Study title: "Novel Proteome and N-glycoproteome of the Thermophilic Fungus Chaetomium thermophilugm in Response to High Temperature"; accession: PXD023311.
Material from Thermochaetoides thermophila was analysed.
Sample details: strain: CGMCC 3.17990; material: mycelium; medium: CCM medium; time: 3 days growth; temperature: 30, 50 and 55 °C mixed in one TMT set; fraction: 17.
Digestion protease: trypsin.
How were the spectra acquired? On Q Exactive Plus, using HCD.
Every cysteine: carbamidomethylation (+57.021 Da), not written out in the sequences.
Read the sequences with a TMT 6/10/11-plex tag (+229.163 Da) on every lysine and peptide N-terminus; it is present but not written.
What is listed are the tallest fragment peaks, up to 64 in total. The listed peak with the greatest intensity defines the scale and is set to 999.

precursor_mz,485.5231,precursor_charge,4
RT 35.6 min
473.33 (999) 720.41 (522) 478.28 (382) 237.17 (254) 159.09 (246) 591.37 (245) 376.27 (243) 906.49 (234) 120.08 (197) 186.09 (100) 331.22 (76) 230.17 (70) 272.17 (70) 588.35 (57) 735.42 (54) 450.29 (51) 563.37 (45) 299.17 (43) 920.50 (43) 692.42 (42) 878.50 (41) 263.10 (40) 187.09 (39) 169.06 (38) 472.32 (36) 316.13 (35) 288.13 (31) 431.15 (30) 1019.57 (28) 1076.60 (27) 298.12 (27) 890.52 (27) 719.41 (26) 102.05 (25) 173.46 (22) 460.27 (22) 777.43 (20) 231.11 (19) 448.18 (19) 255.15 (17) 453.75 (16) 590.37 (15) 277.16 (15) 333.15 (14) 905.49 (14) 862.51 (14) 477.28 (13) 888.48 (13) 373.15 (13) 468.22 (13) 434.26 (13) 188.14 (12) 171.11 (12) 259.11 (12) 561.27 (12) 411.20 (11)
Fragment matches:
376.27 → y1
473.33 → y2
237.17 → y2++
588.35 → y3
735.42 → y4
920.50 → y6
331.22 → b1
478.28 → b2
591.37 → b3
720.41 → b4
906.49 → b5
1019.57 → b6
1076.60 → b7
460.27 → b2-H2O
888.48 → b5-H2O
450.29 → a2
563.37 → a3
692.42 → a4
878.50 → a5
171.11 → internal IG
186.09 → internal GQ
263.10 → internal FD
288.13 → internal EW-CO
298.12 → internal EW-H2O
299.17 → internal IGQ
316.13 → internal EW
333.15 → internal GQF
448.18 → internal GQFD
102.05 → Imm-E
120.08 → Imm-F
159.09 → Imm-W
230.17 → cleaved tag
ID: TFIEWIGQFDPK
Estimated confidence: secure, 99%
PTMs: only the fixed ones | Calculated mass: 1938.0657 Da | Mass error: -1.2 ppm | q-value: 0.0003 | From protein: Rab GDP dissociation inhibitor (CTHT_0029670, G0S8F2) | Protein positions: 152-163 | Species: Chaetomium thermophilum | Precursor neutral mass: 1938.063 Da | Residues the ladder does not order: none